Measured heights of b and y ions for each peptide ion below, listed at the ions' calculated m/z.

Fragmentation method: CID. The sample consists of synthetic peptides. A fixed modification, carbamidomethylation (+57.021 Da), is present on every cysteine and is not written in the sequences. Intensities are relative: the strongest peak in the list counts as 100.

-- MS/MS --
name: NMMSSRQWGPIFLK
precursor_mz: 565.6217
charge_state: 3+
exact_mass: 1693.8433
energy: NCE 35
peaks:
246.091, 9 = b2
260.197, 1 = y2
309.205, 1 = y5^2
337.715, 1 = y6^2
354.152, 1 = b6^2
377.131, 5 = b3
407.265, 1 = y3
418.181, 2 = b7^2
430.755, 1 = y7^2
464.163, 1 = b4
511.221, 4 = b8^2
520.349, 1 = y4
539.732, 7 = b9^2
551.195, 1 = b5
572.835, 1 = y9^2
588.258, 1 = b10^2
616.351, 5 = y10^2
617.402, 4 = y5
659.867, 33 = y11^2
674.424, 6 = y6
707.296, 1 = b6
725.387, 100 = y12^2
774.876, 1 = b13^2
790.907, 1 = y13^2
835.355, 1 = b7
860.503, 2 = y7
988.561, 1 = y8
1021.434, 1 = b8

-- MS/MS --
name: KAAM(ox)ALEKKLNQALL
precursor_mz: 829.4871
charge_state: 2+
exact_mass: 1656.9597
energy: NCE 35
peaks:
271.176, 1 = b3
316.223, 1 = y3
366.191, 1 = b7^2
400.255, 4 = y7^2
418.212, 1 = b4
430.239, 1 = b8^2
444.282, 1 = y4
464.303, 1 = y8^2
489.249, 1 = b5
494.286, 1 = b9^2
550.828, 2 = b10^2
558.325, 2 = y5
585.366, 1 = y10^2
602.333, 5 = b6
607.850, 2 = b11^2
620.885, 1 = y11^2
671.879, 8 = b12^2
694.403, 2 = y12^2
707.398, 22 = b13^2
729.921, 6 = y13^2
731.376, 9 = b7
763.940, 100 = b14^2
765.440, 25 = y14^2
799.504, 9 = y7
859.471, 5 = b8
927.599, 12 = y8
987.566, 5 = b9
1056.641, 6 = y9
1100.650, 6 = b10
1169.725, 3 = y10
1214.693, 3 = b11
1240.762, 2 = y11
1342.751, 1 = b12
1387.798, 1 = y12
1458.835, 1 = y13
1529.872, 1 = y14

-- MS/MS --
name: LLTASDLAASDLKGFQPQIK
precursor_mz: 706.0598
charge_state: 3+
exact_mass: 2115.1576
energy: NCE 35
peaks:
227.175, 4 = b2
243.158, 1 = y4^2
260.197, 1 = y2
328.223, 2 = b3
380.721, 1 = y6^2
388.255, 1 = y3
399.260, 1 = b4
409.232, 1 = y7^2
473.279, 1 = y8^2
485.308, 2 = y4
486.292, 1 = b5
529.821, 7 = y9^2
587.335, 1 = y10^2
601.319, 1 = b6
613.367, 1 = y5
630.851, 6 = y11^2
650.361, 1 = b13^2
666.370, 3 = y12^2
678.872, 2 = b14^2
701.888, 1 = y13^2
714.403, 1 = b7
752.406, 1 = b15^2
758.430, 5 = y14^2
760.435, 1 = y6
785.440, 1 = b8
815.944, 3 = y15^2
816.436, 6 = b16^2
817.457, 4 = y7
856.477, 1 = b9
859.460, 22 = y16^2
928.991, 1 = b18^2
943.509, 1 = b10
945.502, 100 = y18^2
945.552, 100 = y8
985.533, 1 = b19^2
1002.044, 3 = y19^2
1058.536, 1 = b11
1058.636, 1 = y9
1171.620, 1 = b12
1173.663, 1 = y10
1260.695, 1 = y11
1331.732, 1 = y12
1356.737, 1 = b14
1503.805, 1 = b15